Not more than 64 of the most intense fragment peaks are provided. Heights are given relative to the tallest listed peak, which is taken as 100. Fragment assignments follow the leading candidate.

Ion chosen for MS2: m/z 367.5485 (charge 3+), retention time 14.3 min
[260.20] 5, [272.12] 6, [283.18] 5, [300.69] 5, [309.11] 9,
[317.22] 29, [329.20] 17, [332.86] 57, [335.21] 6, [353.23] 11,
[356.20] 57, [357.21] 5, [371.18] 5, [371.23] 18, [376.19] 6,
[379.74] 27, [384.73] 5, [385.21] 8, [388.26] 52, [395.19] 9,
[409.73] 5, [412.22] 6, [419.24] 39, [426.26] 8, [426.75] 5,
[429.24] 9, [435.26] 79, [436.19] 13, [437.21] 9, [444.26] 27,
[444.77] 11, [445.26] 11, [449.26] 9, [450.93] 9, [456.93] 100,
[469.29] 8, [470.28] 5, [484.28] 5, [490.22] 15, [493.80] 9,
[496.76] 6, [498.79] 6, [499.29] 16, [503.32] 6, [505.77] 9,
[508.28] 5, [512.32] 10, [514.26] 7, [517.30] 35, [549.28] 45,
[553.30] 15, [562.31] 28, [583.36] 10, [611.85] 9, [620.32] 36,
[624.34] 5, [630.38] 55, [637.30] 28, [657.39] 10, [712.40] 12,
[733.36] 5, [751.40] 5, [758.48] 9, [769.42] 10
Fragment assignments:
- y3 +AVK, 317.22
- y4 +A, 388.26
- y5 +E, 517.30
- y6 +L, 630.38
- y7 +K, 758.48
- y7^2, 379.74
- y8^2 +E, 444.26
- y9^2 +V, 493.80
- y4-17, 371.23
- y5-18, 499.29
- y8-18^2, 435.26
- int EAA, 272.12
- int VEK, 357.21
- int LEAA, 385.21
Suggested sequence: NVEKLEAAVK
Confidence in the match: confident
Matched intensity: 34% | Cleavages seen: 7 of 9 | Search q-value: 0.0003 | Species: Myxococcus xanthus | Observed mass: 1099.624 Da | Residues the ladder does not order: A8-K10

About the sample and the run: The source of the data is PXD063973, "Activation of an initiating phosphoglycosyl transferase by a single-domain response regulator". The sample originates from Myxococcus xanthus DK 1622. Recorded for this sample: strain: DK1622 background; material: cells. The digest was prepared with trypsin. Precursors were fragmented using HCD; instrument: Orbitrap Exploris 480.